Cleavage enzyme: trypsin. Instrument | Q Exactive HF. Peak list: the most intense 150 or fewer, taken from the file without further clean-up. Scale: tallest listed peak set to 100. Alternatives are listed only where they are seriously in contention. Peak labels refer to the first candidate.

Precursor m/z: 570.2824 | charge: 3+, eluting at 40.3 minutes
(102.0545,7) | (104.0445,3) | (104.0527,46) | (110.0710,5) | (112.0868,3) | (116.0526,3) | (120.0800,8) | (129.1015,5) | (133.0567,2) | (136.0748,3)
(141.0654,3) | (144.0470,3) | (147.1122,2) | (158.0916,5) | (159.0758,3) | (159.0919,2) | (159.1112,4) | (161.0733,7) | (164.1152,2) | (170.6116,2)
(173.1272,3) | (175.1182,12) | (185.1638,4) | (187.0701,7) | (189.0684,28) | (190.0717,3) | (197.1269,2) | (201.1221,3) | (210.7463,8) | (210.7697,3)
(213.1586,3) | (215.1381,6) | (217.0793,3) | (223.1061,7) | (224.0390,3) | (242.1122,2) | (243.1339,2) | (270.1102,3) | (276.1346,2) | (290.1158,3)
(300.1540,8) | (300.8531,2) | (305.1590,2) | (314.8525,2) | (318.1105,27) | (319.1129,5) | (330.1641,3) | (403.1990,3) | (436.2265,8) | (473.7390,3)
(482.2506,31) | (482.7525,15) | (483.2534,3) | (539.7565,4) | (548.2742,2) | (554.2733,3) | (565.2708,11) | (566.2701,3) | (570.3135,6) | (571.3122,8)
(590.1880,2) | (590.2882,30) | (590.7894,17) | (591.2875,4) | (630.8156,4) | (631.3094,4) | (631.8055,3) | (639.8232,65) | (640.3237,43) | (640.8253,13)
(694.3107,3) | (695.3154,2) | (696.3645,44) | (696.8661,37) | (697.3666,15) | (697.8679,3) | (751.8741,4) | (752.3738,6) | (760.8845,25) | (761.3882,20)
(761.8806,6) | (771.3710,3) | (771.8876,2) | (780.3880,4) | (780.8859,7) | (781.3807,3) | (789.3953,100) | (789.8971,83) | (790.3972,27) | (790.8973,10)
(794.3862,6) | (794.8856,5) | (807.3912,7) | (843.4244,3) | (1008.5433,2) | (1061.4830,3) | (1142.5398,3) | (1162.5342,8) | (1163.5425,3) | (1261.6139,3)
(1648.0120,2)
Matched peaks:
102.0545 Imm-E
104.0527 Imm-M
112.0868 Imm-R-NH3
120.0800 Imm-F
158.0916 y1-NH3+
159.0758 int GE-CO
161.0733 a2+
173.1272 int VT-CO
175.1182 y1+
185.1638 int IV-CO
187.0701 int GE
189.0684 b2+
190.0717 b2+ isotope
201.1221 int VT
213.1586 int IV
215.1381 int EI-CO
217.0793 int TD
243.1339 int EI
290.1158 a3+
300.1540 int GEI
305.1590 y2-NH3+
318.1105 b3+
319.1129 b3+ isotope
436.2265 y3+
473.7390 y7-NH3++
482.2506 y7++
482.7525 y7++ isotope
483.2534 y7++ 2nd isotope
565.2708 y4+
566.2701 y4+ isotope
590.2882 y9++
590.7894 y9++ isotope
591.2875 y9++ 2nd isotope
630.8156 y10-H2O++
631.3094 b6+
639.8232 y10++
640.3237 y10++ isotope
640.8253 y10++ 2nd isotope
694.3107 y5+
695.3154 y5+ isotope
696.3645 y11++
696.8661 y11++ isotope
697.3666 y11++ 2nd isotope
697.8679 y11++ 3rd isotope
751.8741 y12-H2O++
752.3738 y12-NH3++
760.8845 y12++
761.3882 y12++ isotope
780.3880 y13-H2O++
780.8859 y13-NH3++
781.3807 y13-NH3++ isotope
789.3953 y13++
789.8971 y13++ isotope
790.3972 y13++ 2nd isotope
790.8973 y13++ 3rd isotope
807.3912 y6+
1162.5342 y9-NH3+
1163.5425 y9-NH3+ isotope
1261.6139 y10-NH3+
Ranking: {"MGEIVTDRLEENFR": 0.99}
Modified residues: none; Precursor mass error: +0.2 ppm; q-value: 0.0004; Measured neutral mass: 1707.825 Da; Order not shown by the fragments: N12-F13